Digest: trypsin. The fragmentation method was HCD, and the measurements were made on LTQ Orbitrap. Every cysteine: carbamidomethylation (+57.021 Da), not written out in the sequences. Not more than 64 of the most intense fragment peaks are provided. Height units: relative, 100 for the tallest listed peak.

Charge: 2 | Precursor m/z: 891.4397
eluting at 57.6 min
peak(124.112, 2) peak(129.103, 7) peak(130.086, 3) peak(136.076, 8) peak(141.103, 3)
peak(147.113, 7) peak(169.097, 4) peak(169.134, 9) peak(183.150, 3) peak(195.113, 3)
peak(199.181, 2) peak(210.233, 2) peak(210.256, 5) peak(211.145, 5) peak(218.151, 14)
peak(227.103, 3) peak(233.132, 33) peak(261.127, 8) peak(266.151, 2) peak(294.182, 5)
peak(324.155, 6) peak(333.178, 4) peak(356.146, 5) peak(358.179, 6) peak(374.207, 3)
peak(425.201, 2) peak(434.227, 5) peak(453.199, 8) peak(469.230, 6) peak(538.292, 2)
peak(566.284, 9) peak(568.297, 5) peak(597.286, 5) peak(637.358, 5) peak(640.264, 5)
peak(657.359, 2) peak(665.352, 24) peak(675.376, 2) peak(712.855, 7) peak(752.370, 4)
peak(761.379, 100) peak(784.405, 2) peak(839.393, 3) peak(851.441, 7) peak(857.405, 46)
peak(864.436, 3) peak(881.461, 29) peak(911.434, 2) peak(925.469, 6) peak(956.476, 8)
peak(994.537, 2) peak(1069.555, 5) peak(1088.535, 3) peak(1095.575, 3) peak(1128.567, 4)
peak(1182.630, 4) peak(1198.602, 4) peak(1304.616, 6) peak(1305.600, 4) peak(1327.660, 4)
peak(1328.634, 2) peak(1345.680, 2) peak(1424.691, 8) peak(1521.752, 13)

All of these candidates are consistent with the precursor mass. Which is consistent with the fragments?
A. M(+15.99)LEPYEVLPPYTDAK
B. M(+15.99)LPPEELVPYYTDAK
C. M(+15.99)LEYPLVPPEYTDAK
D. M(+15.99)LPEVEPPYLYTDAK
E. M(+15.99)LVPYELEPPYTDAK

B

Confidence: confident
Fragment matches: 129.103 -> y1-H2O | 130.086 -> y1-NH3 | 136.076 -> Imm-Y | 147.113 -> y1 | 183.150 -> int(LP-CO) | 195.113 -> int(PP) | 211.145 -> int(LP) | 218.151 -> y2 | 227.103 -> int(PE) | 233.132 -> a2 | 261.127 -> b2 | 294.182 -> b3-CH4SO | 324.155 -> int(PPE) | 333.178 -> y3 | 356.146 -> int(PEE) | 358.179 -> b3 | 434.227 -> y4 | 453.199 -> int(PPEE) | 469.230 -> int(PEEL) | 566.284 -> int(PPEEL) | 568.297 -> int(PEELV) | 597.286 -> y5 | 640.264 -> int(PYYTD) | 665.352 -> int(PPEELV) | 712.855 -> y12^2+ | 752.370 -> y13-H2O^2+ | 761.379 -> y13^2+ | 839.393 -> y7-H2O | 857.405 -> y7 | 925.469 -> b8 | 956.476 -> y8 | 1069.555 -> y9 | 1198.602 -> y10 | 1327.660 -> y11 | 1424.691 -> y12 | 1521.752 -> y13